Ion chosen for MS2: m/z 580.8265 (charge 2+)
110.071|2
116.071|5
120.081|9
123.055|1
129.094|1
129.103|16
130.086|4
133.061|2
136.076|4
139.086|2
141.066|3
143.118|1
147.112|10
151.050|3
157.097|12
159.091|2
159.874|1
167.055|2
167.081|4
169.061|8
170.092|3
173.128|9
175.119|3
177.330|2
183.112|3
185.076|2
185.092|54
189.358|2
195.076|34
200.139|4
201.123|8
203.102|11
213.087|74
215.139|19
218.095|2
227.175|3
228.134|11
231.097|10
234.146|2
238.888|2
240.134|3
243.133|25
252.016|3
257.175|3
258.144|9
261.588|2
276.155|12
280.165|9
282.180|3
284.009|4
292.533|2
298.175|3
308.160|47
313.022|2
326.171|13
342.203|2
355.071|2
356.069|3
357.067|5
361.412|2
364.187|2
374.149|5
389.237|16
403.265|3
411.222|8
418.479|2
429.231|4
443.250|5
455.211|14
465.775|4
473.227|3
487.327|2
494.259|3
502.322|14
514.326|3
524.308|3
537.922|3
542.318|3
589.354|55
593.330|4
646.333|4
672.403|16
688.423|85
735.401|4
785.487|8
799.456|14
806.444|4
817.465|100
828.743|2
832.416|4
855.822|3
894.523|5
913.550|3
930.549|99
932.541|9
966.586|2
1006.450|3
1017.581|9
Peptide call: (ac)-TSLEVSLLEK
Confidence: 99%
Chemical formula: C51H89N11O19
Calculated monoisotopic mass: 1159.6336 Da
Error: +4.2 ppm
Bond coverage: 9 of 9
Source protein: Proteasome assembly chaperone 1 (PSMG1, O95456)
Measured neutral mass: 1159.638 Da
Peak identities:
- y7, 817.465
- y8, 930.549
- y6, 688.423
- b2-H2O, 213.087
- y5, 589.354
- internal LE, 243.133
- internal LE-CO, 215.139
- y3, 389.237
- y1-H2O, 129.103
- b4-H2O, 455.211
- y7-H2O, 799.456
- y4, 502.322
- b3-H2O, 326.171
- y2, 276.155
- a2, 203.102
- y1, 147.112
- b2, 231.097
- internal SL-CO, 173.128
- y9, 1017.581
- y2-H2O, 258.144
- internal SL, 201.123
- a1, 116.071
- internal SLLE, 443.250
- y1-NH3, 130.086
- internal SLEV, 429.231
- y8^2, 465.775
- b4, 473.227
- internal LL, 227.175
- internal SL-H2O, 183.112
- internal LEV, 342.203

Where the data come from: The sample was taken from Homo sapiens. The protease here was trypsin. Dissociation method: HCD.